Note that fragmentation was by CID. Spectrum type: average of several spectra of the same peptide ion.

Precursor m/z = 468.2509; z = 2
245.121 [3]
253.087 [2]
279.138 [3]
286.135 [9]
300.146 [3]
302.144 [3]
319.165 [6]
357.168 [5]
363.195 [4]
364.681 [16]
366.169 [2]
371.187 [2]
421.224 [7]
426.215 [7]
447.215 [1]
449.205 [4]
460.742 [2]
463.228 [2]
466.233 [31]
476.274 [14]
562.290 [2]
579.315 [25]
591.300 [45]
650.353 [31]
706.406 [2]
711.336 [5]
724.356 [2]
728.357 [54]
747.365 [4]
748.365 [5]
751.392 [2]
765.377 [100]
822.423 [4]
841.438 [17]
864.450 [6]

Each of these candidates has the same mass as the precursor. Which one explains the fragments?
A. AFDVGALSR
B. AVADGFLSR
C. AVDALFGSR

C
Matches (b and y ions) = 1 for A, 4 for B and 8 for C.

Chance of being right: 99%
Ion assignments:
  765.377 y7
  466.233 y4
  650.353 y6
  579.315 y5
  286.135 b3
  864.450 y8
  319.165 y3
  357.168 b4
  747.365 y7-H2O
  449.205 y4-NH3
  302.144 y3-NH3
  245.121 y2-NH3
  300.146 DAL internal
  562.290 y5-NH3
  447.215 DALF internal